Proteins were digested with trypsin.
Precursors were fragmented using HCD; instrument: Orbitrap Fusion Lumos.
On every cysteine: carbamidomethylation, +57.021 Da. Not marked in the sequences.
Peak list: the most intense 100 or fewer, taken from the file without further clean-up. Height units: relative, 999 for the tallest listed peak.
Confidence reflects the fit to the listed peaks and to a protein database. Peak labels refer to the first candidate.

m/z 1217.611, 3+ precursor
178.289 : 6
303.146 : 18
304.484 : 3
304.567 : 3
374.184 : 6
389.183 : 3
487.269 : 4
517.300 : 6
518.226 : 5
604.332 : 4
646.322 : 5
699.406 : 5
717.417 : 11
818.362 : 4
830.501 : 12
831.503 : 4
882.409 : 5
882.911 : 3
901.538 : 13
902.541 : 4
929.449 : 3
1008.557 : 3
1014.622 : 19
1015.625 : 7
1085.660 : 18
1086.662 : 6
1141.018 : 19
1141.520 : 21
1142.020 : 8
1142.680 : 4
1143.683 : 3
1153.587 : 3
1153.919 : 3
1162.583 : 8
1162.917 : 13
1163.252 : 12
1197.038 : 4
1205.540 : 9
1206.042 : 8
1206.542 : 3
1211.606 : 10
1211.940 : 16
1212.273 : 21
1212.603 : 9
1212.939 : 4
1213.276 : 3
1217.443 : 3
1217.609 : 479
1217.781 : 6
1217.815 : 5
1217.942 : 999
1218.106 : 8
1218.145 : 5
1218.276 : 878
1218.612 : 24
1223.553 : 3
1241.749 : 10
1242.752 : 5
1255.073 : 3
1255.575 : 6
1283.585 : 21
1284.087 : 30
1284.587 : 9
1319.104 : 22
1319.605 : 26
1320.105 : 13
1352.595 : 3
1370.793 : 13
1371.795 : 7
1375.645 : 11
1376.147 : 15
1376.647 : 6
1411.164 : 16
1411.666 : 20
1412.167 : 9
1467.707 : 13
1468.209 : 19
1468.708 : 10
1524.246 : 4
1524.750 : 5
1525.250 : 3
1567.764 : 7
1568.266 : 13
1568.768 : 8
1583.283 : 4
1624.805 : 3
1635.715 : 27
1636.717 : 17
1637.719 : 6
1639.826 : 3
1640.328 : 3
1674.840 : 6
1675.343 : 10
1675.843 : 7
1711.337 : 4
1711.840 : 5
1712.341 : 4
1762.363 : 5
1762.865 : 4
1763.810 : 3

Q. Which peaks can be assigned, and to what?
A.
303.15  y2
374.18  y3
389.18  internal PYQ
487.27  y4
517.30  b5
518.23  internal EPYQ
604.33  b6
646.32  internal PYQEK
699.41  b7-H2O
717.42  b7
818.36  y14^2+
830.50  b8
831.50  b8 13C
882.41  y15^2+
882.91  y15^2+ 13C
901.54  b9
902.54  b9 13C
929.45  y8
1008.56  b19^2+
1014.62  b10
1015.63  b10 13C
1085.66  b11
1086.66  b11 13C
1141.02  y19^2+
1141.52  y19^2+ 13C
1142.02  y19^2+ 13C2
1142.68  b12
1143.68  b12 13C
1205.54  y20^2+
1206.04  y20^2+ 13C
1206.54  y20^2+ 13C2
1211.61  prec-H2O^3+
1211.94  prec-H2O^3+ 13C
1212.27  prec-H2O^3+ 13C2
1212.60  prec-H2O^3+ 13C3
1217.61  prec^3+
1217.94  prec^3+ 13C
1218.28  prec^3+ 13C2
1218.61  prec^3+ 13C3
1223.55  y10
1241.75  b13
1242.75  b13 13C
1255.07  y21^2+
1255.58  y21^2+ 13C
1283.59  y22^2+
1284.09  y22^2+ 13C
1284.59  y22^2+ 13C2
1319.10  y23^2+
1319.61  y23^2+ 13C
1320.11  y23^2+ 13C2
1352.60  y11
1370.79  b14
1371.80  b14 13C
1375.65  y24^2+
1376.15  y24^2+ 13C
1376.65  y24^2+ 13C2
1411.16  y25^2+
1411.67  y25^2+ 13C
1412.17  y25^2+ 13C2
1467.71  y26^2+
1468.21  y26^2+ 13C
1468.71  y26^2+ 13C2
1524.25  y27^2+
1524.75  y27^2+ 13C
1525.25  y27^2+ 13C2
1567.76  y28^2+
1568.27  y28^2+ 13C
1568.77  y28^2+ 13C2
1635.72  y14
1636.72  y14 13C
1637.72  y14 13C2
1674.84  b31^2+
1675.34  b31^2+ 13C
1675.84  b31^2+ 13C2
1711.34  y31^2+
1711.84  y31^2+ 13C
1712.34  y31^2+ 13C2
1763.81  y15

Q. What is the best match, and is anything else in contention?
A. KTSSLSILAIAGVEPYQEKPGEEYMNEAQLAHF
Confidence in the match: 0.99

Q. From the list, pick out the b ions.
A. b5, b6, b7, b8, b9, b10, b11, b12, b13, b14, b19 and b31.

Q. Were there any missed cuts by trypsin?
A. The count is 1, after K1.

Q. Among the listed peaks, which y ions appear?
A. y2, y3, y4, y8, y10, y11, y14, y15, y19, y20, y21, y22, y23, y24, y25, y26, y27, y28 and y31.

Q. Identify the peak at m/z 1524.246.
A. The signal at m/z 1524.246 corresponds to y27^2+, namely the last 27 residues (ILAIAGVEPYQEKPGEEYMNEAQLAHF), charge 2+.